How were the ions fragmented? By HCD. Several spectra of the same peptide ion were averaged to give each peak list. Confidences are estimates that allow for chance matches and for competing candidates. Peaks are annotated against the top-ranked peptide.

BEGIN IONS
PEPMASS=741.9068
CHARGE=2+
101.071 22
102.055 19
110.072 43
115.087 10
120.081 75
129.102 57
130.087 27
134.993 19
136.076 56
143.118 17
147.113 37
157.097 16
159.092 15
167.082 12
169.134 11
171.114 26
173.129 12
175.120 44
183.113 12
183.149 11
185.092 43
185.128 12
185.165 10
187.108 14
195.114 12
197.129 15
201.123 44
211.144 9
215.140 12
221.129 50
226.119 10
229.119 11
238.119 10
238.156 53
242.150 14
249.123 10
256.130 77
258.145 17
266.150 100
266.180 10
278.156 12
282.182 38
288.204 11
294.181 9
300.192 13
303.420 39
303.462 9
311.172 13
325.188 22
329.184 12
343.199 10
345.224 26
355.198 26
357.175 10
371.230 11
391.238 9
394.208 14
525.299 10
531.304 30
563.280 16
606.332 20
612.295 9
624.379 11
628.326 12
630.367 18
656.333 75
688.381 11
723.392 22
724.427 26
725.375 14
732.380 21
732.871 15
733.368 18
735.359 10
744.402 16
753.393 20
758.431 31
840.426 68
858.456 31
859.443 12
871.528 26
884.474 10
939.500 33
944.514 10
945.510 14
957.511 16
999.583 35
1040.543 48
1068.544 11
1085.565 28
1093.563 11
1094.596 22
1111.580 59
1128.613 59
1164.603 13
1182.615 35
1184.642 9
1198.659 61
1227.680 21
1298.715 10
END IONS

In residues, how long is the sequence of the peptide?
The peptide is 13 residues long.

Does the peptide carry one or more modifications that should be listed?
Yes, it bears acetylation on the N-terminus.

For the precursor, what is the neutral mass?
1481.799 Da; that is (m/z − 1.00728) times 2.

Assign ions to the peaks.
y1 +R 175.120
y2 +L 288.204
y3 +G 345.224
y4 +W 531.304
y5 +V 630.367
y6 +Q 758.431
y7 +L 871.528
y8 +Q 999.583
y9 +E 1128.613
y10 +V 1227.680
y11 +A 1298.715
b2 +(+42.01)-AA 185.092
b3 +A 256.130
b4 +V 355.198
b6 +EQ 612.295
b7 +L 725.375
y9-NH3 1111.580
b2-H2O 167.082
b3-H2O 238.119
a2 157.097
internal AAV 242.150
internal VEQ 357.175
imm Q 101.071
imm E 102.055
imm W 159.092

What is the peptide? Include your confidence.
(+42.01)-AAAVEQLQVWGLR (0.99)